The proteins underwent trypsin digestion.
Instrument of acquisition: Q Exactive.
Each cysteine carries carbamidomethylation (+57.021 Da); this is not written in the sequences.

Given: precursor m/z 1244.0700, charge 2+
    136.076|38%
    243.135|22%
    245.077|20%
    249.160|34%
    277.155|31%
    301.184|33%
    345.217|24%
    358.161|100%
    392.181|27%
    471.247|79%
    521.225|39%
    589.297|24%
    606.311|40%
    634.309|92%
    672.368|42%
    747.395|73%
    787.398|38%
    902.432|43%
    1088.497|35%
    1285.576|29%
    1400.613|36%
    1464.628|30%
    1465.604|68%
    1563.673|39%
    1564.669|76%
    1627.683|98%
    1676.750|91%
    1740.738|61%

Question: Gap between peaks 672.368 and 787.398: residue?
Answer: The gap is 115.030, which matches aspartate (D), residue mass 115.027.

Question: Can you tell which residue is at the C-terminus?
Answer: Lysine, i.e. K.

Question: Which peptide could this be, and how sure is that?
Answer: {"YLDELILYDNM[Oxidation]WDDGNSLGPK": "99%"}

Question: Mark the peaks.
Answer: 301.18 y3+ | 672.37 y7+ | 787.40 y8+ | 902.43 y9+ | 1088.50 y10+ | 1464.63 y13+ | 1627.68 y14+ | 1740.74 y15+ | 277.16 b2+ | 392.18 b3+ | 521.23 b4+ | 634.31 b5+ | 747.40 b6+ | 1285.58 y12-CH4SO+ | 1400.61 y13-CH4SO+ | 1563.67 y14-CH4SO+ | 1676.75 y15-CH4SO+ | 249.16 a2+ | 606.31 a5+ | 243.14 internal-EL | 245.08 internal-DE | 358.16 internal-LDE | 471.25 internal-LDEL | 136.08 imm Y

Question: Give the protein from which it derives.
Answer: Proteasome subunit beta type-4 (A0A3Q7IZW2), residues 150 to 170.